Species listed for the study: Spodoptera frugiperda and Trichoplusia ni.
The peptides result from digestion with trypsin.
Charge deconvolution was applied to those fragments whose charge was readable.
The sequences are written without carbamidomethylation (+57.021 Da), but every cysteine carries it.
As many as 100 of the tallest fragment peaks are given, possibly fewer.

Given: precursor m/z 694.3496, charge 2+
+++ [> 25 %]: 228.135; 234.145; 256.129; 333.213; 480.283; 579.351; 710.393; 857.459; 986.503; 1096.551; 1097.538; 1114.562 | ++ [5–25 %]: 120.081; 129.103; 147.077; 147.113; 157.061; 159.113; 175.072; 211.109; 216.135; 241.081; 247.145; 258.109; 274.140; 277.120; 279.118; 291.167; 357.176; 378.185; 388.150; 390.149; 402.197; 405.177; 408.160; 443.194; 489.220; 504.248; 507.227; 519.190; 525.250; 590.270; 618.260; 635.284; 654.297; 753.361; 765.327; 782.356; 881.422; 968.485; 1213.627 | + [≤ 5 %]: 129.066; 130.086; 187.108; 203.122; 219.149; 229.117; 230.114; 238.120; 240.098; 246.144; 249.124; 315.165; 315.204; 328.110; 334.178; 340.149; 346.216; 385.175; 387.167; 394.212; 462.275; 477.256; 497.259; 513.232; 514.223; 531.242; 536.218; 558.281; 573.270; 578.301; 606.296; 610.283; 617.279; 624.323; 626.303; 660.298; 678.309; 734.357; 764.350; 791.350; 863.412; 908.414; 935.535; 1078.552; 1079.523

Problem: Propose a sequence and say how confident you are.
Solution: SSVQEFMVFVSK, high, 99%

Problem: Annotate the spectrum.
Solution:
  120.08 F immonium
  129.10 y1-H2O
  130.09 y1-NH3
  147.08 a2
  147.11 y1
  157.06 b2-H2O
  159.11 internal SV-CO
  175.07 b2
  187.11 internal SV
  216.14 y2-H2O
  219.15 internal VF-CO
  228.14 internal VQ
  230.11 internal QE-CO
  234.15 y2
  240.10 internal QE-H2O
  246.14 a3
  247.15 internal VF
  249.12 internal EF-CO
  256.13 b3-H2O
  258.11 internal QE
  274.14 b3
  277.12 internal EF
  279.12 internal FM
  315.17 internal SVQ
  315.20 y3-H2O
  333.21 y3
  334.18 internal FVS
  346.22 internal VFV
  357.18 internal VQE
  378.19 internal FMV
  385.18 b4-NH3
  387.17 internal QEF-H2O
  390.15 internal EFM-H2O
  402.20 b4
  405.18 internal QEF
  408.16 internal EFM
  462.28 y4-H2O
  477.26 internal MVFV
  480.28 y4
  504.25 internal VQEF
  507.23 internal EFMV
  513.23 b5-H2O
  531.24 b5
  536.22 internal QEFM
  579.35 y5
  660.30 b6-H2O
  678.31 b6
  710.39 y6
  857.46 y7
  908.41 b8
  968.49 y8-H2O
  986.50 y8
  1096.55 y9-H2O
  1097.54 y9-NH3
  1114.56 y9
  1213.63 y10

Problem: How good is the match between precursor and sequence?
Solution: The m/z should be 694.3499 in theory, so the error is -0.5 ppm.